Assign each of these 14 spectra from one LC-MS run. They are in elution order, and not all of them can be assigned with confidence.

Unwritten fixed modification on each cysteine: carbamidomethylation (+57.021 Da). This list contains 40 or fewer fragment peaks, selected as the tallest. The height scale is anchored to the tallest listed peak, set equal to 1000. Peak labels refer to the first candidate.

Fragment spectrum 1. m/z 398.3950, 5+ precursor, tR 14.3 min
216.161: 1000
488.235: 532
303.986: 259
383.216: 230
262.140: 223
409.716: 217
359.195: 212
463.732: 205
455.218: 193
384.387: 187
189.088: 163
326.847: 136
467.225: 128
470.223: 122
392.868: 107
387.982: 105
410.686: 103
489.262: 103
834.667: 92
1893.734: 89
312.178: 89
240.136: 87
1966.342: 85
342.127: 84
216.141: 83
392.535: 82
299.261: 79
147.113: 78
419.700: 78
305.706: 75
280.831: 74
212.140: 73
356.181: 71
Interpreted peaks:
- 147.113: y1 +K
- 262.140: y2 +D
- 488.235: y4 +PE
- 359.195: y6(2+) +TK
- 409.716: y7(2+) +T
- 467.225: y8(2+) +D
- 470.223: y4-H2O
- 419.700: b7-H2O(2+)
- 455.218: b8-H2O(2+)
Peptide: EEKPEKDAQDTTKPEDK [high, 90%]
Modified residues: none | Organism: Bos taurus | Residues whose order the peaks leave open: E1-Q9, T12-K13, P14-E15

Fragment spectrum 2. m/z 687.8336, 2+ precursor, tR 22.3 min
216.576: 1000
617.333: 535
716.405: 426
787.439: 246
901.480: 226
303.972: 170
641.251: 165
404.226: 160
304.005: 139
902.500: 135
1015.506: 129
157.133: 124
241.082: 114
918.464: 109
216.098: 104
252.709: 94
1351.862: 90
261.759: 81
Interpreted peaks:
- 404.226: y3 +QTR
- 617.333: y5 +NV
- 716.405: y6 +V
- 787.439: y7 +A
- 901.480: y8 +N
- 241.082: b2-H2O
- 641.251: b6-H2O
- 216.098: int. TN
Peptide: EETNNAVNVQTR [high, 90%]
Modified residues: none | Organism: Bos taurus | Residues whose order the peaks leave open: E1-N4, N8-V9, Q10-R12

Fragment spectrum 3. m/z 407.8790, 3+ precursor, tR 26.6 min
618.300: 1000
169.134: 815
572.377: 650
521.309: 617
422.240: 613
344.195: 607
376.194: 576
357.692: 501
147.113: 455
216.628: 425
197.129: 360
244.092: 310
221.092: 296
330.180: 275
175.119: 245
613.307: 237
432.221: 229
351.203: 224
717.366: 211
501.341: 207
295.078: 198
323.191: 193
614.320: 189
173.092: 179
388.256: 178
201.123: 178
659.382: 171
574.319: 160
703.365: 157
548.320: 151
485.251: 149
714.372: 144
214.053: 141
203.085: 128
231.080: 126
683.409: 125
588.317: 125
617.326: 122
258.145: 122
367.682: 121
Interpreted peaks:
- 175.119: y1 +R
- 659.382: y5
Peptide: NADYVQEVKR [low, 60%]; none of these [low, 40%]

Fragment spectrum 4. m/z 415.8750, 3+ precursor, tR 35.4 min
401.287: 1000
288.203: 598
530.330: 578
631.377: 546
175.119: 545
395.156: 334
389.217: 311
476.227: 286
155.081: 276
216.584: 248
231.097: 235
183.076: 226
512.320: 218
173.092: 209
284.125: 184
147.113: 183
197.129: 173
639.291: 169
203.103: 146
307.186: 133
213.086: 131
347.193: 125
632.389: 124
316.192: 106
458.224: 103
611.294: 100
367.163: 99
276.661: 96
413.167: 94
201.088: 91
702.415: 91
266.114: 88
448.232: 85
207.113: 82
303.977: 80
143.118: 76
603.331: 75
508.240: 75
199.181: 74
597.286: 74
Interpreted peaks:
- 147.113: y1 +K
- 347.193: y3 +AE
- 476.227: y4 +E
- 458.224: y4-H2O
- 639.291: b5-H2O
Peptide: ELNHYLEAEK [high, 90%]
Modified residues: none | Organism: Bos taurus | Residues whose order the peaks leave open: E1-L6, A8-E9

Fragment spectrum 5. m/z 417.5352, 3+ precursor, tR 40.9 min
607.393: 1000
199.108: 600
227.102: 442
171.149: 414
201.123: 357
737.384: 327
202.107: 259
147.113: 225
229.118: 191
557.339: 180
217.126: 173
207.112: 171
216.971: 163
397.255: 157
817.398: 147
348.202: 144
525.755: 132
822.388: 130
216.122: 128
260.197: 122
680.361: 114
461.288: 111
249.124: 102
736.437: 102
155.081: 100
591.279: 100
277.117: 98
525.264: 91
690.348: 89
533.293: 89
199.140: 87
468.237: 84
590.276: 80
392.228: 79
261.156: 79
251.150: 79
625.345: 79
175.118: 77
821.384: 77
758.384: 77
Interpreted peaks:
- 175.118: y1 +R
- 817.398: y7
- 590.276: y10(2+) +QSF
Peptide: AQSFSGDFVHR [high, 90%]
Modified residues: none | Organism: Bos taurus | Residues whose order the peaks leave open: Q2-F4, S5-H10

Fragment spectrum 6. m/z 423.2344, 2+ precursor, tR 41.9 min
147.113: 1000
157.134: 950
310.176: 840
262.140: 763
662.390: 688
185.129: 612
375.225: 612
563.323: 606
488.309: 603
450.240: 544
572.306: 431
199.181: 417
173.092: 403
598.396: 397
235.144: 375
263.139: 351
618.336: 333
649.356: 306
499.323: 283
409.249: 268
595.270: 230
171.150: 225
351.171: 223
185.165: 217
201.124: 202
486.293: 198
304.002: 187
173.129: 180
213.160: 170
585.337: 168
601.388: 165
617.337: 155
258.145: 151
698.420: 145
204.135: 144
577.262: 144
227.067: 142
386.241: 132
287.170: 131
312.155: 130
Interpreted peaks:
- 147.113: y1 +K
- 262.140: y2 +D
- 375.225: y3 +I
- 488.309: y4 +L
- 601.388: y5 +I
- 227.067: b2-H2O
Peptide: EDILIDK [very high, 99%]
Modified residues: none | Organism: Bos taurus | Residues whose order the peaks leave open: E1-D2

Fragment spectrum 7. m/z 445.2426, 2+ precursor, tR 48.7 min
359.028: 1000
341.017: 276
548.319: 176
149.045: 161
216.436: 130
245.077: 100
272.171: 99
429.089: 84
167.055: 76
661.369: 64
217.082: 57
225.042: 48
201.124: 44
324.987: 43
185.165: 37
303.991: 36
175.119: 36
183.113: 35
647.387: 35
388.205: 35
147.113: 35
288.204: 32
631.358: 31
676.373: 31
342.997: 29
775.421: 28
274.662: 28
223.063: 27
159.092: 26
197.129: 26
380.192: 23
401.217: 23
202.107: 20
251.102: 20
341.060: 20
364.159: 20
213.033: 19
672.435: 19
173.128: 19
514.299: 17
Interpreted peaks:
- 175.119: y1 +R
- 272.171: y2 +P
- 401.217: y3 +E
- 514.299: y4 +L
- 661.369: y5 +F
- 201.124: a2
Peptide: EVFLEPR [high, 90%]
Modified residues: none | Organism: Bos taurus | Residues whose order the peaks leave open: E1-V2

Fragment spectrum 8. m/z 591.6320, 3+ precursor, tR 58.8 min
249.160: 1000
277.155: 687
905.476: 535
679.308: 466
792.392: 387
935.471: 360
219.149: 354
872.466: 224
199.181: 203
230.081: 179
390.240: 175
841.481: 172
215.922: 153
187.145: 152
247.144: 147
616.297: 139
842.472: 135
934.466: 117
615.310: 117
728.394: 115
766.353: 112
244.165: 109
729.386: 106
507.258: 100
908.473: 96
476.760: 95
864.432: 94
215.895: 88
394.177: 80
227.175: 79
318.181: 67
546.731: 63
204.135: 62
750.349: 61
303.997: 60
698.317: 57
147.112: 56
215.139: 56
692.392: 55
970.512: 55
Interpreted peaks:
- 147.112: y1 +K
- 244.165: y2 +P
- 692.392: y6
- 908.473: y8 +SE
- 766.353: b8
Peptide: NGHAVTEGVSETSFLPK [high, 90%]
Modified residues: none | Residues whose order the peaks leave open: N1-G8, S10-E11, T12-L15
Probably mixed in: YIIIGDM[Oxidation]GVGK, charge 2, m/z 591.32; its peaks: y2 204.135, b2 277.155, b3 390.240, y5 507.258, y7 679.308, y8 792.392, y9 905.476

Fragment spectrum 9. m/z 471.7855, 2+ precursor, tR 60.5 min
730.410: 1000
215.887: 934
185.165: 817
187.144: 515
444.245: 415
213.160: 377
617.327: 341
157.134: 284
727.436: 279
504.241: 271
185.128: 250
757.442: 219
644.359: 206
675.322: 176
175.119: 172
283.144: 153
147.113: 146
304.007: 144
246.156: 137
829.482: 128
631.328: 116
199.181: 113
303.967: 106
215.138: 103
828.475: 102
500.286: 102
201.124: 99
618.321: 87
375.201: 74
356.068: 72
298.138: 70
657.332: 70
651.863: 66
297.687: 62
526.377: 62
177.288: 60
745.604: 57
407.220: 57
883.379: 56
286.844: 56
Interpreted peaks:
- 175.119: y1 +R
- 246.156: y2 +A
- 375.201: y3 +E
- 504.241: y4 +E
- 617.327: y5 +L
- 730.410: y6 +L
- 829.482: y7 +V
- 213.160: b2 +LV
- 185.165: a2
Peptide: LVLLEEAR [very high, 99%]
Modified residues: none | Organism: Bos taurus | Residues whose order the peaks leave open: none

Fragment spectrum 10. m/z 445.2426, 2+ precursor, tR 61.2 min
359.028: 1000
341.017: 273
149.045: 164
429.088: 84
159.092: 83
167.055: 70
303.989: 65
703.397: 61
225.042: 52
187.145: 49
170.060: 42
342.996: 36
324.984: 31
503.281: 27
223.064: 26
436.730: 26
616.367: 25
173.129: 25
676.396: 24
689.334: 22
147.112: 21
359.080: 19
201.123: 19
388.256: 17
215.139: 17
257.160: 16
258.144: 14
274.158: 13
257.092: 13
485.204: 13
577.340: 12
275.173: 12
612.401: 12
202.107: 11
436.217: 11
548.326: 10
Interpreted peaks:
- 147.112: y1 +K
- 275.173: y2 +Q
- 388.256: y3 +L
- 503.281: y4 +D
- 616.367: y5 +I
- 703.397: y6 +S
- 257.160: y2-H2O
- 258.144: y2-NH3
- 436.730: p-NH3(2+)
- 159.092: W immonium
Peptide: WSIDLQK [high, 90%]
Modified residues: none | Organism: Bos taurus | Residues whose order the peaks leave open: none

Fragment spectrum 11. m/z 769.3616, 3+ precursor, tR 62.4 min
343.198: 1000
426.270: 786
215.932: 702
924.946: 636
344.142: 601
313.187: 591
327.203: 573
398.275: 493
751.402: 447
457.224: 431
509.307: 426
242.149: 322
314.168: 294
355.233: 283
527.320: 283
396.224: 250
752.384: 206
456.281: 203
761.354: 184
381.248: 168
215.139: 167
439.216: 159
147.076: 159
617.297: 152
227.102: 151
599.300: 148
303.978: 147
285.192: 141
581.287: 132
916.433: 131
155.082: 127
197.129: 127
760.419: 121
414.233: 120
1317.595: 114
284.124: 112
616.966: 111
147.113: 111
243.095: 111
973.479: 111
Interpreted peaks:
- 973.479: y8
- 1317.595: y11 +TNE
- 924.946: y16(2+)
- 916.433: y16-NH3(2+)
- 147.076: a2
Peptide: SSGPEPSYALTNEEGSQHLFR [low, 60%]; none of these [low, 40%]

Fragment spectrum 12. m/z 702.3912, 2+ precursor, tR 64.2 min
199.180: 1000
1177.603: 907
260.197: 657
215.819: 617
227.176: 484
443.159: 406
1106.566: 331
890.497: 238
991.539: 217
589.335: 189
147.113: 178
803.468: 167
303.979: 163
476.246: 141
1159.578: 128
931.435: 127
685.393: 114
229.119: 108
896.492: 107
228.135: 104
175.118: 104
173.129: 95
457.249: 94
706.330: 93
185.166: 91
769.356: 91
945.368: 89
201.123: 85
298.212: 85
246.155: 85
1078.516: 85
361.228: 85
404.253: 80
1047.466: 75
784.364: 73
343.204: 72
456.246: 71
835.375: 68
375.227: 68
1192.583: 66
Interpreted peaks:
- 175.118: y1 +R
- 246.155: y2 +A
- 476.246: y4 +TE
- 589.335: y5 +I
- 803.468: y7 +TI
- 890.497: y8 +S
- 991.539: y9 +T
- 1106.566: y10 +D
- 1177.603: y11 +A
- 227.176: b2 +LI
- 298.212: b3 +A
- 685.393: y6-NH3
- 343.204: y6-NH3(2+)
- 1159.578: y11-H2O
- 199.180: a2
Peptide: LIADTSTIITEAR [very high, 99%]
Modified residues: none | Organism: Bos taurus | Residues whose order the peaks leave open: T7-I8, T10-E11

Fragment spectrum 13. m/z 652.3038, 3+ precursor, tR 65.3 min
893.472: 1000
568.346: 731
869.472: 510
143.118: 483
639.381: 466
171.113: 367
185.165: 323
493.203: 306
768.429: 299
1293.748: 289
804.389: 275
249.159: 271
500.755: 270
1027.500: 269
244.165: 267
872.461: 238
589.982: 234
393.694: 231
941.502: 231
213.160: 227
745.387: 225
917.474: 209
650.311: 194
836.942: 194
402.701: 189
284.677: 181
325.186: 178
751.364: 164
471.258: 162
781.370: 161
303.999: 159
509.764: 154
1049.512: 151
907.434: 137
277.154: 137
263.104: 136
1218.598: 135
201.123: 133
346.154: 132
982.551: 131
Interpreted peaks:
- 781.370: y6
Peptide: KEEPELADDFDVEQYK [low, 60%]; none of these [low, 40%]
Probably mixed in: VAPEEHPTLLTEAPLNPK, charge 3, m/z 652.69; its peaks: b2 171.113, y2 244.165, y5 568.346, y6 639.381, y7 768.429, y8 869.472, y9 982.551, y12 1293.748

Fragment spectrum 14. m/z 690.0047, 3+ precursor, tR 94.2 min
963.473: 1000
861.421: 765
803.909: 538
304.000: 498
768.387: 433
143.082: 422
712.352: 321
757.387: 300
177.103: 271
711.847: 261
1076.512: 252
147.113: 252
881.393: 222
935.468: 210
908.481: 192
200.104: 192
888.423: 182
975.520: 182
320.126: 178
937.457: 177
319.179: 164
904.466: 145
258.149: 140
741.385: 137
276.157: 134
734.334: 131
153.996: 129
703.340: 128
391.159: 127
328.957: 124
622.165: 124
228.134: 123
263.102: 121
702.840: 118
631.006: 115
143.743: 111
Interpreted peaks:
- 147.113: y1 +K
- 276.157: y2 +E
- 711.847: y11(2+)
- 768.387: y12(2+) +I
- 803.909: y13(2+) +A
- 861.421: y14(2+) +D
- 963.473: y16(2+) +GF
- 143.082: b2 +AA
- 200.104: b3 +G
- 258.149: y2-H2O
- 702.840: y11-H2O(2+)
- 703.340: y11-NH3(2+)
- 888.423: b16-NH3(2+)
- 263.102: int. FD
- 320.126: int. GFD
- 712.352: y11(2+) iso1
Peptide: AAGFDAIEQDLTQRFEEK [very high, 99%]
Modified residues: none | Residues whose order the peaks leave open: E8-E16

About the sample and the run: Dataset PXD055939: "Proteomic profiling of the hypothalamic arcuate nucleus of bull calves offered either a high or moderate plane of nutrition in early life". Source organism: Bos taurus. The study asks how a high versus moderate plane of nutrition from 2 to 12 weeks of age affects the proteome of the hypothalamic arcuate nucleus in dairy bull calves, in the context of earlier reproductive development. Arcuate nucleus tissue was collected at 12 weeks of age from calves in both diet groups and analysed by label-free proteomics, alongside miRNA and mRNA sequencing. The sample: material: hypothalamic arcuate nucleus. Protease used: trypsin. Fragmentation: HCD; instrument: Q Exactive HF.